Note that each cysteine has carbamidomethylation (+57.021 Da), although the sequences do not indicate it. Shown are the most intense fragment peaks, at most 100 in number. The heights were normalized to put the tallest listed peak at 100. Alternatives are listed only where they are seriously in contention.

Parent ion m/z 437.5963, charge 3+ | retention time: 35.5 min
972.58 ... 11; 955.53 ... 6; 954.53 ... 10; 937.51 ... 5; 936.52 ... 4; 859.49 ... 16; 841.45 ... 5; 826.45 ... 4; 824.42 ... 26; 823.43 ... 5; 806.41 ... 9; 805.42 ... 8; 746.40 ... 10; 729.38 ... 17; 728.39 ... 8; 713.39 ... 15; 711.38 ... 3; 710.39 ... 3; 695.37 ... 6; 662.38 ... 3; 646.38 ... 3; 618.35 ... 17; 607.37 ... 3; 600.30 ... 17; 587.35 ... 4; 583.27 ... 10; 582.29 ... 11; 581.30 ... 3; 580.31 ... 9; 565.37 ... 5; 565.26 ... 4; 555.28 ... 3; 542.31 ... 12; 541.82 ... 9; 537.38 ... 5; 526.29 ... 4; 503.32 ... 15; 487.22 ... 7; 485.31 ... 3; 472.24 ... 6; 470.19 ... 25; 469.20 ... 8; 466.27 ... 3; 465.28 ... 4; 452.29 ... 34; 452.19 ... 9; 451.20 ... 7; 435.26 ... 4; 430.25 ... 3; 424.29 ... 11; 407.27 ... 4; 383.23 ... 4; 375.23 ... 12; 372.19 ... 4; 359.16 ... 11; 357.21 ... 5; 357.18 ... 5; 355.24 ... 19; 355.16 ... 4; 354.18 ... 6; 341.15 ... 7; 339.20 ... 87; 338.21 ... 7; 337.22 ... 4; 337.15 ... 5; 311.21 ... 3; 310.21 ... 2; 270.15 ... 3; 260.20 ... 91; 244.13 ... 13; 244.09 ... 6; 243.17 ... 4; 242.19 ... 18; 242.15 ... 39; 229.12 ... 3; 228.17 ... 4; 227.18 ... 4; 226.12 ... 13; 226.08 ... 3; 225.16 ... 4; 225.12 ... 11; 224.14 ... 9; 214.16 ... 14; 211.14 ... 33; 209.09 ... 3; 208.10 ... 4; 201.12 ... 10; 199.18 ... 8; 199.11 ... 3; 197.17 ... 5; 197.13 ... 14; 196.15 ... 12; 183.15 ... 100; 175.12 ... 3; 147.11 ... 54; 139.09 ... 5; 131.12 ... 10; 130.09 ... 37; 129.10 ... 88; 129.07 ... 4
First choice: PLQLLQDKDLK
How sure: 99%
Error: +5.0 ppm | Explained intensity: 69% | Bonds covered: 10 of 10 | Source protein: Endophilin-A3 (SH3GL3, Q99963) | Position in protein: 142-152 | Organism: Homo sapiens | Precursor neutral mass: 1309.767 Da
Annotation: 129.10 = y_1-18; 130.09 = y_1-17; 147.11 = y_1; 183.15 = a_2; 199.18 = LL-28 internal; 201.12 = DL-28 internal; 211.14 = b_2; 214.16 = LQ-28 internal; 227.18 = LL internal; 229.12 = DL internal; 242.15 = LQ internal; 242.19 = y_2-18; 243.17 = y_2-17; 244.09 = QD internal; 244.13 = DK internal; 260.20 = y_2; 311.21 = a_3; 339.20 = b_3; 355.24 = LQL internal; 357.18 = LQD internal; 357.21 = y_3-18; 359.16 = DKD internal; 372.19 = QDK internal; 375.23 = y_3; 424.29 = a_4; 430.25 = y_7^2; 435.26 = b_4-17; 452.29 = b_4; 472.24 = DKDL internal; 485.31 = y_4-18; 487.22 = QDKD internal; 503.32 = y_4; 526.29 = b_9^2; 537.38 = a_5; 541.82 = y_9-18^2; 542.31 = y_9-17^2; 565.37 = b_5; 607.37 = y_10^2; 618.35 = y_5; 728.39 = y_6-18; 729.38 = y_6-17; 746.40 = y_6; 859.49 = y_7; 972.58 = y_8

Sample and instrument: The sample derives from Homo sapiens. Precursors were fragmented using HCD.